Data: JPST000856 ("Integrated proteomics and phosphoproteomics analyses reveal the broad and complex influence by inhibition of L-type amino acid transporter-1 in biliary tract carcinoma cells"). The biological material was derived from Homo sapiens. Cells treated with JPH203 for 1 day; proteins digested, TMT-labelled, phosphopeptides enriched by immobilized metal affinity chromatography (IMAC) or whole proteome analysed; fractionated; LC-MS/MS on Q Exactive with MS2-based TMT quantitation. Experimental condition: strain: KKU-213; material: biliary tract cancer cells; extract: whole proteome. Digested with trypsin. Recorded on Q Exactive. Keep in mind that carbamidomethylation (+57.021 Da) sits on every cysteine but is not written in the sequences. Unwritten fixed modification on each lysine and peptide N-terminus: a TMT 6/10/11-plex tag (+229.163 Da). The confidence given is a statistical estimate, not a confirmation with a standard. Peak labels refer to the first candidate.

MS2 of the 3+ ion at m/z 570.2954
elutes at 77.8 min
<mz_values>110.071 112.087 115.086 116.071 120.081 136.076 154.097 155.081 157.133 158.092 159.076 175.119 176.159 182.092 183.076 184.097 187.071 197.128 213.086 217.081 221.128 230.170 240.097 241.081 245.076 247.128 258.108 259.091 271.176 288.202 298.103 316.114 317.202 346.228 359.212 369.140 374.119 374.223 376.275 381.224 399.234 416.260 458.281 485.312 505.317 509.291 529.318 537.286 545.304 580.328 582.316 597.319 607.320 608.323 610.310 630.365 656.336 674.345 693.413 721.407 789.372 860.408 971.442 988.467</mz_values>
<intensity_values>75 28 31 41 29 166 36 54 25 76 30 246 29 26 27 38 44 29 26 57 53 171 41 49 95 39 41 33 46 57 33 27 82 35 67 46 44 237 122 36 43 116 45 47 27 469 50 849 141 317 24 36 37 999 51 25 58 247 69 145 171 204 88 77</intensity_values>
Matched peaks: imm R-NH3 112.087 | imm Y 136.076 | y1-NH3 158.092 | internal-AD-CO 159.076 | y1 175.119 | internal-AD 187.071 | internal-DE-CO 217.081 | intact tag 230.170 | internal-EQ-H2O 240.097 | internal-EE-H2O 241.081 | internal-DE 245.076 | internal-EQ 258.108 | internal-EE 259.091 | y2-NH3 271.176 | y2 288.202 | internal-ADE-H2O 298.103 | internal-ADE 316.114 | b1 317.202 | a2 346.228 | internal-DEE 374.119 | b2 374.223 | y3-NH3 399.234 | y3 416.260 | a3 509.291 | b3 537.286 | y4 545.304 | a4 580.328 | b4 608.323 | y5-H2O 656.336 | y5 674.345 | a5 693.413 | b5 721.407 | y6 789.372 | y7 860.408 | y8-NH3 971.442 | y8 988.467
Top candidate: SGYAIQADEEQLR, confident, 99%
PTMs: only the fixed ones
Molecular formula: C70[13C]4H118N19[15N]O26
Precursor mass error: +0.8 ppm
Explained intensity: 83%
Bonds covered: 12 of 12
Neutral mass: 1707.864 Da
Stretches of unproven order: none